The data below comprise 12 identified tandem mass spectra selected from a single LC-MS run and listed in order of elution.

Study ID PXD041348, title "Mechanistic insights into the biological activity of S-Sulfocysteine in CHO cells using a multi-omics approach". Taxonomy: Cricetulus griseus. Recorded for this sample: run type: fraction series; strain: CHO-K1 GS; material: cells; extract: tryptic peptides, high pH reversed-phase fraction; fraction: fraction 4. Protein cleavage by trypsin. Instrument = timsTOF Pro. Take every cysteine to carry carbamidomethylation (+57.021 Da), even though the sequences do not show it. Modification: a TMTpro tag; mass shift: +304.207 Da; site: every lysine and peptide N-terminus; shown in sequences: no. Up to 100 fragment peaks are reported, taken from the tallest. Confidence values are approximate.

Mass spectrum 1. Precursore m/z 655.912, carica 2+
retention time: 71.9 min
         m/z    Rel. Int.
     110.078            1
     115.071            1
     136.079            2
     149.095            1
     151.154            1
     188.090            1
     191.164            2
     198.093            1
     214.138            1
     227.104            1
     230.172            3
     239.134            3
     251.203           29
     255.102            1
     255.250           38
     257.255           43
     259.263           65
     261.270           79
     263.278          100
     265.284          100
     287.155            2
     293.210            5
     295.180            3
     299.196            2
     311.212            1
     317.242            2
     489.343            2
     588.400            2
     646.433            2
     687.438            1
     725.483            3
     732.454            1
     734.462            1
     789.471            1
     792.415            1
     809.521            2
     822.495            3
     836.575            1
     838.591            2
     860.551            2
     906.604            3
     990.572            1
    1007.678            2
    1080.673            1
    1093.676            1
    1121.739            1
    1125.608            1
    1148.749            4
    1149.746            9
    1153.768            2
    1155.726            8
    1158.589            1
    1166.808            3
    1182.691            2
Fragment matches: y6 (822.495) | b2 +LA (489.343) | b5 +AAT (732.454) | b6 +G (789.471)
Best candidate: LAAATGAK, 0.85; else anything else, 0.15
Modified residues: only the fixed ones | Intensity explained: 1% | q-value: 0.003 | Order taken from the database: L1-A2, A3-T5, A7-K8

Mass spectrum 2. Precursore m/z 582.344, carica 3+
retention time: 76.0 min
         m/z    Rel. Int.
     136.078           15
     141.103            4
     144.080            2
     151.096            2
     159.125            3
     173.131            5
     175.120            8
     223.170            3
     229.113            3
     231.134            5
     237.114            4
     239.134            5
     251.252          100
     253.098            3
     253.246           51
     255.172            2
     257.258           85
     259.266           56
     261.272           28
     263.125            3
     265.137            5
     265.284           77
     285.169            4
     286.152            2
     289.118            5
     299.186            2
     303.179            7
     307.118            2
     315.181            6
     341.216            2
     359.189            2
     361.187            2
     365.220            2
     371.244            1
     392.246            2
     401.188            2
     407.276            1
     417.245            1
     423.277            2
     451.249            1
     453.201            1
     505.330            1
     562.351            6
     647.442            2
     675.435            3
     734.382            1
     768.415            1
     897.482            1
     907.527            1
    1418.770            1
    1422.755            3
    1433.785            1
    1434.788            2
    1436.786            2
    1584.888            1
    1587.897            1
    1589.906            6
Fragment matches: y1 +R (175.120) | y2 +Q (303.179) | y5 +GKD (907.527) | b1 +S (392.246) | b2 +L (505.330) | b3 +G (562.351) | b4 +L (675.435) | y2-H2O (285.169) | y2-NH3 (286.152) | y4-NH3 2+ (417.245) | a4 (647.442) | imm(Y) (136.078)
Best candidate: SLGLYGKDQR, 0.90
Modified residues: only the fixed ones | Intensity explained: 9% | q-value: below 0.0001 | Order taken from the database: G6-D8

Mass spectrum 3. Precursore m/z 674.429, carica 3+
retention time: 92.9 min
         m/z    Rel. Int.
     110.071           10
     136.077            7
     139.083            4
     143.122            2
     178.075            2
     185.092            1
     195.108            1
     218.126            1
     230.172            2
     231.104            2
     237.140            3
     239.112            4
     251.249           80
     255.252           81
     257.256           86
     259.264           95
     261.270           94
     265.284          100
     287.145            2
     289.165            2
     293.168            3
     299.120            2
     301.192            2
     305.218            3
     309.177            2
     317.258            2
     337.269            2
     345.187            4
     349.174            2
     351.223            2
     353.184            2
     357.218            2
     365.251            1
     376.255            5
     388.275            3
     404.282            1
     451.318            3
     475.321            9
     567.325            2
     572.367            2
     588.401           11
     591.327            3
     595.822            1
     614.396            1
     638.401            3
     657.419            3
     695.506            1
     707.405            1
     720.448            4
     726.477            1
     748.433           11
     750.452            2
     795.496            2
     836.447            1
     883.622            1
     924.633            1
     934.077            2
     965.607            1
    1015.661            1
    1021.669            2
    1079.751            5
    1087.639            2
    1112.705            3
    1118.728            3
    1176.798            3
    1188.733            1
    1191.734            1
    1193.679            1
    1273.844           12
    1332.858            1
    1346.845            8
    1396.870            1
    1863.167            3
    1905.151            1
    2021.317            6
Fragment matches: y1 +K (451.318) | y2 +K (883.622) | y4 +PV (1079.751) | y5 +P (1176.798) | y6 +P (1273.844) | b1 +A (376.255) | b2 +V (475.321) | b3 +L (588.401) | b4 +C (748.433)
Best candidate: AVLCPPPVKK, 0.90
Modified residues: only the fixed ones | Intensity explained: 8% | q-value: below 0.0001 | Order taken from the database: P7-V8

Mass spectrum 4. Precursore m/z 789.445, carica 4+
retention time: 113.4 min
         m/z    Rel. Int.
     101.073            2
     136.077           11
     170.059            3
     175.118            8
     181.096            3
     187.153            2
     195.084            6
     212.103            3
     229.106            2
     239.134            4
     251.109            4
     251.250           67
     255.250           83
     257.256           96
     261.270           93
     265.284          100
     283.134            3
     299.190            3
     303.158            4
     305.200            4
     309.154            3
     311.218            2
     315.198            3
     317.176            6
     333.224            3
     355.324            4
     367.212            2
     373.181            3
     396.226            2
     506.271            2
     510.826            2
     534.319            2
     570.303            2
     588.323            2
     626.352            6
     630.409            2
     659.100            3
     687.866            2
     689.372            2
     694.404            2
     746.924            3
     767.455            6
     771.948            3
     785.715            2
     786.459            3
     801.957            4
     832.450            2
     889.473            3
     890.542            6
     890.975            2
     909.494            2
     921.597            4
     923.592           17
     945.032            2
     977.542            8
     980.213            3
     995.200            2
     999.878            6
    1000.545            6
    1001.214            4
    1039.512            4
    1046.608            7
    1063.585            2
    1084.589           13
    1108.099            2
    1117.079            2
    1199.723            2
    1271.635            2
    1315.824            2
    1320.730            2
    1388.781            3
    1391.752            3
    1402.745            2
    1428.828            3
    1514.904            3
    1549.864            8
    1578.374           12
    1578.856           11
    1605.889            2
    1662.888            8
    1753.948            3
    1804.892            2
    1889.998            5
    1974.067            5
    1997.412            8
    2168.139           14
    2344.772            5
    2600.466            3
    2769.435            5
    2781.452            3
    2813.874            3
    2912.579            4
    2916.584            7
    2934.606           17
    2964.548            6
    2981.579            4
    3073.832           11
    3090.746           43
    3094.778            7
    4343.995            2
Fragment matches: y1 +R (175.118) | y4 +WKP (890.542) | y11 (1662.888) | y12 2+ +D (889.473) | b2 +WK (923.592) | b3 2+ +P (510.826) | b7 2+ (746.924) | b10 2+ +NPN (909.494) | y8-NH3 (1320.730) | y16-CH4SO (2168.139) | imm(Y) (136.077)
Best candidate: WKPPM(ox)IDNPNYQGVWKPR, 0.90
Modified residues: oxidation on M5 | Intensity explained: 8% | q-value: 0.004 | Order taken from the database: W1-K2, P4-I6, N8-N10, Y11-V14, W15-P17

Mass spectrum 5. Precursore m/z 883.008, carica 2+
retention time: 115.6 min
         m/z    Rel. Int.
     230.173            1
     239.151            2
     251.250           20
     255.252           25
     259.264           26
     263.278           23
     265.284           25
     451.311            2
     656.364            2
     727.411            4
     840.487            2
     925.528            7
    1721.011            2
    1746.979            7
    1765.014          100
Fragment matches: y1 +K (451.311) | y6 (925.528) | b3 +FGF (656.364) | b4 +A (727.411) | b5 +I (840.487)
Best candidate: FGFAIGSQTTK, 0.90
Modified residues: only the fixed ones | Intensity explained: 7% | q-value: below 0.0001 | Order taken from the database: F1-F3, G6-T10

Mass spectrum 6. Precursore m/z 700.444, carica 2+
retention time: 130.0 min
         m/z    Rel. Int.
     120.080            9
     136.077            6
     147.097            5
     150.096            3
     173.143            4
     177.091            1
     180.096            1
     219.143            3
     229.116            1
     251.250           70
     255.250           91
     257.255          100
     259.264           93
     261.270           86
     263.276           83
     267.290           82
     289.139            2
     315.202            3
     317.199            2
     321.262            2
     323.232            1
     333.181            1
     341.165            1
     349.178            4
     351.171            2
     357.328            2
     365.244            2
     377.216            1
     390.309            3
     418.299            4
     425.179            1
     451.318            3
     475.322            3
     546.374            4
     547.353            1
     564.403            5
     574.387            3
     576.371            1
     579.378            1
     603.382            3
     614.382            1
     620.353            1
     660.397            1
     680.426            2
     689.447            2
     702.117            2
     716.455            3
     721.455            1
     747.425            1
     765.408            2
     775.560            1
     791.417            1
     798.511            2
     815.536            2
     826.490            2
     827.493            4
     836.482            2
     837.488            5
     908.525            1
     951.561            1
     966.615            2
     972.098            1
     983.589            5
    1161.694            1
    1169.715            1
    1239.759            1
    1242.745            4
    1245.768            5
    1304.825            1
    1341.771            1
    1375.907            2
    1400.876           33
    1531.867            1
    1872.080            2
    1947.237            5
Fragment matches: y1 +K (451.318) | y2 +L (564.403) | y4 +FD (826.490) | b1 +I (418.299) | b2 +G (475.322) | b3 +V (574.387) | b4 +F (721.455) | b5 +D (836.482) | imm(F) (120.080)
Best candidate: IGVFDLK, 0.90
Modified residues: only the fixed ones | Intensity explained: 4% | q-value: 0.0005 | Protein match: Delta(14)-sterol reductase LBR (Lbr, G3GRA0) | Species: Cricetulus griseus | Order taken from the database: none

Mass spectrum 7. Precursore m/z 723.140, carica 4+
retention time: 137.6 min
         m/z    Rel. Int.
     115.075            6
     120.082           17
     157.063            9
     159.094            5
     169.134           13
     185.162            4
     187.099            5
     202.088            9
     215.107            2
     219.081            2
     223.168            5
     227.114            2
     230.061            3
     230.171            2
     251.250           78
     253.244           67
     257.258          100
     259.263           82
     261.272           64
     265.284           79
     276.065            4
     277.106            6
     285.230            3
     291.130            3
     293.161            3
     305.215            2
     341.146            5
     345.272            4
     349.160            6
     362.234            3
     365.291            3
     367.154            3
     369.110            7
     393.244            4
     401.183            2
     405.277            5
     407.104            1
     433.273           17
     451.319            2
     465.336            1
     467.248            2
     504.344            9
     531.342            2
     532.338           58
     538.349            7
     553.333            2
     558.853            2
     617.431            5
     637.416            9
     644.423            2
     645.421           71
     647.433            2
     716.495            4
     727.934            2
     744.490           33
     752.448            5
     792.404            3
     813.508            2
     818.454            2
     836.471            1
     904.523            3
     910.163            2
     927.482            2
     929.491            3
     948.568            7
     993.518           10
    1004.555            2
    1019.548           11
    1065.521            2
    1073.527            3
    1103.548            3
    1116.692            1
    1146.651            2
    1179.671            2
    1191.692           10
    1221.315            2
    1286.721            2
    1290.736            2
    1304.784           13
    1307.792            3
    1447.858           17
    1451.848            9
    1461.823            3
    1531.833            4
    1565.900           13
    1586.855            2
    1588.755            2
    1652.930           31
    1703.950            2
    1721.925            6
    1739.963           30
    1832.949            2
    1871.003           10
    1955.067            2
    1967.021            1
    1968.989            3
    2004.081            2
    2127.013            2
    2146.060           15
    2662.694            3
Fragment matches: y1 +K (451.319) | y2 +S (538.349) | y3 +V (637.416) | y4 +D (752.448) | y6 +PV (948.568) | y8 +SR (1191.692) | y9 +L (1304.784) | y10 +F (1451.848) | y11 +N (1565.900) | y12 +S (1652.930) | y13 +S (1739.963) | y14 +M (1871.003) | y15 2+ +D (993.518) | y16 +C (2146.060) | y16 2+ (1073.527) | b1 +G (362.234) | b2 +A (433.273) | b3 +V (532.338) | b4 +L (645.421) | b5 +V (744.490) | b6 +C (904.523) | b7 +D (1019.548) | y12-NH3 2+ (818.454) | y13-H2O (1721.925) | y14-NH3 2+ (927.482) | y15-NH3 (1968.989) | a2 (405.277) | a3 (504.344) | a4 (617.431) | a5 (716.495) | internal CDM (407.104) | imm(F) (120.082) | tag ion (305.215)
Best candidate: GAVLVCDMSSNFLSRPVDVSK, 0.99
Modified residues: only the fixed ones | Intensity explained: 38% | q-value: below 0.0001 | Order taken from the database: S14-R15, P16-V17

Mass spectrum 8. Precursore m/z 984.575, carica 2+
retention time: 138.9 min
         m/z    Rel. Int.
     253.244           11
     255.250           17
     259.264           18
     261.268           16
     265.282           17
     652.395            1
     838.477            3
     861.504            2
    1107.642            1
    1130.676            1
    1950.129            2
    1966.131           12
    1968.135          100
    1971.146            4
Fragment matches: y4 (652.395) | y5 +W (838.477) | y8 +GLV (1107.642) | b5 (861.504) | b8 +GLV (1130.676) | prec (1968.135)
Best candidate: SIQLDGLVWGGSK, 0.90
Modified residues: only the fixed ones | Intensity explained: 53% | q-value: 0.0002 | Order taken from the database: S1-D5, G6-V8, G10-K13

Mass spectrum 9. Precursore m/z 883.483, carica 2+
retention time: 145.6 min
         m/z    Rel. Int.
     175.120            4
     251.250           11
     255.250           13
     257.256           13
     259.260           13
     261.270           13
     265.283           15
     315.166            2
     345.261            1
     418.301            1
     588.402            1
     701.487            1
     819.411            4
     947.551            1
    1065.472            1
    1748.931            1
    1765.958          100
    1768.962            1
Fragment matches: y1 +R (175.120) | y7 (819.411) | y9 +MD (1065.472) | b1 +L (418.301) | b3 +GL (588.402) | b4 +I (701.487) | b6 +MD (947.551) | prec (1765.958)
Best candidate: LGLIMDGCNSLLR, 0.90
Modified residues: only the fixed ones | Intensity explained: 58% | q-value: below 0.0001 | Order taken from the database: G2-L3, M5-D6, G7-L12

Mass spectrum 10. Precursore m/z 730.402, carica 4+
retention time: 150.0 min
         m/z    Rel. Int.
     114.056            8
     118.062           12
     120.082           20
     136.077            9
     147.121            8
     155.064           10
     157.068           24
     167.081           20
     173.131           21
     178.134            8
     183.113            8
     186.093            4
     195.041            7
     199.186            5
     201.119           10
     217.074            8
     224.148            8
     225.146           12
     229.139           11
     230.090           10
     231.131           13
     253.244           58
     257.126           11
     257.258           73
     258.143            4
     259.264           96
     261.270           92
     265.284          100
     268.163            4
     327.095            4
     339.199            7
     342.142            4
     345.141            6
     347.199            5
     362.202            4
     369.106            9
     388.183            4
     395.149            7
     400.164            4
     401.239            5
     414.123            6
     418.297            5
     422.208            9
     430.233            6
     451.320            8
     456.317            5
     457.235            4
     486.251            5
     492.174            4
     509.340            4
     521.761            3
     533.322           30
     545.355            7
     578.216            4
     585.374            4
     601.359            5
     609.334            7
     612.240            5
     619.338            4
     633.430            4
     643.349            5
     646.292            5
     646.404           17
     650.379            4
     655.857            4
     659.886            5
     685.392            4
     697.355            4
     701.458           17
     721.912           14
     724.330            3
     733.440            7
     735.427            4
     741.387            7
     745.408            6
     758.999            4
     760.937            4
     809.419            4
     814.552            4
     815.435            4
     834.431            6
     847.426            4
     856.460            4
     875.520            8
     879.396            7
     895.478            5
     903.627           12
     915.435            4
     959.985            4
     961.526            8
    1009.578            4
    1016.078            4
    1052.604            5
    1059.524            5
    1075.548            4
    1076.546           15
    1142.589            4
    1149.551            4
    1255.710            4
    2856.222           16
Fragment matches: y1 +K (451.320) | y3 +HL (701.458) | y4 +L (814.552) | y10 2+ (721.912) | y20 3+ (834.431) | b1 +L (418.297) | b2 +D (533.322) | b3 +L (646.404) | b4 +S (733.440) | b6 +NN (961.526) | b7 +D (1076.546) | b7-NH3 (1059.524)
Best candidate: LDLSNNDISSLPCSLGNLHLK, 0.90
Modified residues: only the fixed ones | Intensity explained: 12% | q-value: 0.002 | Order taken from the database: I8-L11, P12-N17, H19-L20

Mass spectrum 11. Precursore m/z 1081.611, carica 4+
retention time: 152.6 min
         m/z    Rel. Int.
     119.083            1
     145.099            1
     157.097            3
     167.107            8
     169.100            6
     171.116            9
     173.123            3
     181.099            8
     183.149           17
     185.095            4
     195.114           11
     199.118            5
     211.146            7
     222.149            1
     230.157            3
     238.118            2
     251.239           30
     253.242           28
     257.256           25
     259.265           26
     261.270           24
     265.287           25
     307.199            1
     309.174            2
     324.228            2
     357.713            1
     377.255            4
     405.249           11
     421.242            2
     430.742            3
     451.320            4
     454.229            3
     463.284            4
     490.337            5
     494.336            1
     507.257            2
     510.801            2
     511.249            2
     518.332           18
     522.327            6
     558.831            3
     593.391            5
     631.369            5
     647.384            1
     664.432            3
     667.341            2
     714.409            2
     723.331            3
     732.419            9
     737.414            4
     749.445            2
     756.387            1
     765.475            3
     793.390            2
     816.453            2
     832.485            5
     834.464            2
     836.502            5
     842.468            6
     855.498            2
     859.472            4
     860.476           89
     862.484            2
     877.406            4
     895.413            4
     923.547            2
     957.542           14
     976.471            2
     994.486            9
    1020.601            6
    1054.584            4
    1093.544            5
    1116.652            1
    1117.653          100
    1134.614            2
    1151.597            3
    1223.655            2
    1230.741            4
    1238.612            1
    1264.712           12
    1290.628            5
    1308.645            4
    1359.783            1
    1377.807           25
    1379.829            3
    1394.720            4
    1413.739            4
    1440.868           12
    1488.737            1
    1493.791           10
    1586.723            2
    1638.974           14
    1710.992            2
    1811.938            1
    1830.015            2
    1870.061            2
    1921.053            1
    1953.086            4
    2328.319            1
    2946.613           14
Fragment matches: y1 +K (451.320) | y3 +AA (593.391) | y4 +A (664.432) | y5 +T (765.475) | y6 +A (836.502) | y7 +S (923.547) | y8 +P (1020.601) | y8 2+ (510.801) | y9 +P (1117.653) | y10 +L (1230.741) | y12 +PL (1440.868) | y14 +PT (1638.974) | y15 2+ +A (855.498) | y29 (2946.613) | b2 +AS (463.284) | b4 +PA (631.369) | b5 +T (732.419) | b6 +Q (860.476) | b7 +P (957.542) | b8 +P (1054.584) | b10 +PL (1264.712) | b11 +L (1377.807) | b5-H2O (714.409) | b6-H2O (842.468) | b9-NH3 (1134.614) | b11-H2O (1359.783) | b17-H2O (1870.061) | a6 (832.485) | internal VG (157.097) | internal PL-CO (183.149) | internal PP (195.114) | internal PL (211.146) | internal PLL (324.228) | internal PPPL (405.249) | internal PPSAT (454.229) | internal PPSATG (511.249) | internal PPPLL (518.332) | internal PTPLL (522.327)
Best candidate: ASPATQPPPLLPPSATGPDATVVGSAPTPLLPPSATAAAK, 0.99
Modified residues: only the fixed ones | Intensity explained: 56% | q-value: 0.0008 | Protein match: KH domain-containing, RNA-binding, signal transduction-associated protein 1 (Khdrbs1, G3H953) | Species: Cricetulus griseus | Order taken from the database: A1-S2, P3-A4, P9-L10, P12-S25, P27-T28, P29-L30

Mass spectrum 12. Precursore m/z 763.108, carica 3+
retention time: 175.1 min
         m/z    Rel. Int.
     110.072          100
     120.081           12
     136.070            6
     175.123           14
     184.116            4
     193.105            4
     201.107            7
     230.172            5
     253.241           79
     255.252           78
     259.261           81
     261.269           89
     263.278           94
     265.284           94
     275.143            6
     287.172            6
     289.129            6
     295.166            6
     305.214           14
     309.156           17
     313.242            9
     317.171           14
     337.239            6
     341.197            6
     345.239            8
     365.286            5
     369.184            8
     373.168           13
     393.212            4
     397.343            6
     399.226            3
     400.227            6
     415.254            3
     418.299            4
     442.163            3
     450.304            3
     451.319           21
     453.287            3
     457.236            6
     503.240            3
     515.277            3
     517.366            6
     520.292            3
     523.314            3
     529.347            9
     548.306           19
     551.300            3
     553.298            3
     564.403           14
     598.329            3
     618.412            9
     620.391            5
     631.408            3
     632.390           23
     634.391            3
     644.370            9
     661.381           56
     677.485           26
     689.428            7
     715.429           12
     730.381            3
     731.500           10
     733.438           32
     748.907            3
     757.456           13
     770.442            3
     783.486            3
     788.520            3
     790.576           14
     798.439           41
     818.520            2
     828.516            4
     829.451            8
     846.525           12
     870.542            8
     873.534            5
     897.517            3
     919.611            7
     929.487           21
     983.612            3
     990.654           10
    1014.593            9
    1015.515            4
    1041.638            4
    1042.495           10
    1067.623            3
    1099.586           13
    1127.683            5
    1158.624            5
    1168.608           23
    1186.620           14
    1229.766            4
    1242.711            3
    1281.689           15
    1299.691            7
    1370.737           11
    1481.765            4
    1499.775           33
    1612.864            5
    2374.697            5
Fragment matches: y5 (529.347) | y6 +D (644.370) | y7 +L (757.456) | y8 +L (870.542) | y9 +L (983.612) | y11 +SG (1127.683) | y12 +D (1242.711) | b1 +L (418.299) | b2 +V (517.366) | b3 +D (632.390) | b4 +T (733.438) | b5 +L (846.525) | b4-H2O (715.429) | b5-H2O (828.516) | tag ion (305.214)
Best candidate: LVDTLQADSGLLLDALVAR, 0.90
Modified residues: only the fixed ones | Intensity explained: 11% | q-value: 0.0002 | Order taken from the database: Q6-A7, S9-G10, A15-R19
Likely also present: DGALHMIGSLAEILLK [z=3] - y1 (451.319) | y2 (564.403) | b4 (661.381) | y3 (677.485) | y4 (790.576) | b5 (798.439) | y5 (919.611) | b6 (929.487) | y6 (990.654) | b8 (1099.586) | b9 (1186.620) | b11 (1370.737) | b12 (1499.775) | b13 (1612.864)